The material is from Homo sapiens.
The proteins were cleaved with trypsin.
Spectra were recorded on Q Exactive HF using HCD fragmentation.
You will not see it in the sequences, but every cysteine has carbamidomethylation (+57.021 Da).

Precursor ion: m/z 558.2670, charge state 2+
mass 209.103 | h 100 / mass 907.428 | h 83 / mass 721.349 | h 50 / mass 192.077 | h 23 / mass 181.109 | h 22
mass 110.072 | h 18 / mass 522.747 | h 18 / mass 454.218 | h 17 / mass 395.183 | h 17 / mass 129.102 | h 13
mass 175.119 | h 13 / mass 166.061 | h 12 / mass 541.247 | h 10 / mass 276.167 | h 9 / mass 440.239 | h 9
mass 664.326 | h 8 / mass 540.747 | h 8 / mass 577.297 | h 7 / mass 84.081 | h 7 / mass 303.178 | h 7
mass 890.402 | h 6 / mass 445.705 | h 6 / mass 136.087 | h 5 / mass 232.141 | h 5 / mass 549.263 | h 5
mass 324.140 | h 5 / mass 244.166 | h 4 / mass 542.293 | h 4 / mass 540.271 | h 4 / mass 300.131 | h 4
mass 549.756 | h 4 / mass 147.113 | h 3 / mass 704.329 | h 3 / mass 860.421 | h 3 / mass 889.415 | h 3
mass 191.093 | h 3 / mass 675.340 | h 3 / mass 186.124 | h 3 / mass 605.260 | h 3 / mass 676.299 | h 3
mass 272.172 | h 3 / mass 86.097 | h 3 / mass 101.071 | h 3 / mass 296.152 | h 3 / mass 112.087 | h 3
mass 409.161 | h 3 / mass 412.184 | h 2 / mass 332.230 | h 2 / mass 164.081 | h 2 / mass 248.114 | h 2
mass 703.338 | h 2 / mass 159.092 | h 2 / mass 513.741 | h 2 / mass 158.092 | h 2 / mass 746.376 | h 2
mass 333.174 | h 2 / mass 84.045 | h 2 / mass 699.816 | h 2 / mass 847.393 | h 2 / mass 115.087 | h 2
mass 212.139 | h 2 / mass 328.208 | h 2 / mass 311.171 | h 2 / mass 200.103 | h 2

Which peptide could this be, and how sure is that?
{"AHWGSHHAGR": "99%"}

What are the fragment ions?
175.119 [y(1) +R]; 232.141 [y(2) +G]; 303.178 [y(3) +A]; 440.239 [y(4) +H]; 577.297 [y(5) +H]; 664.326 [y(6) +S]; 721.349 [y(7) +G]; 907.428 [y(8) +W]; 454.218 [y(8)^2+]; 522.747 [y(9)^2+ +H]; 209.103 [b(2) +AH]; 395.183 [b(3) +W]; 676.299 [b(6) +GSH]; 158.092 [y(1)-NH3]; 703.338 [y(7)-H2O]; 704.329 [y(7)-NH3]; 889.415 [y(8)-H2O]; 890.402 [y(8)-NH3]; 445.705 [y(8)-NH3^2+]; 513.741 [y(9)-H2O^2+]; 191.093 [b(2)-H2O]; 181.109 [a(2)]; 549.263 [precursor-H2O^2+]; 549.756 [precursor-NH3^2+]; 110.072 [immonium H]; 112.087 [immonium R-NH3]; 159.092 [immonium W]

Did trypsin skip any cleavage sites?
Zero.

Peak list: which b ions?
b2, b3 and b6.

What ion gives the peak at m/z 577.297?
m/z: 577.297 | Ion: y(5) | Description: the last 5 residues (HHAGR), charge 1+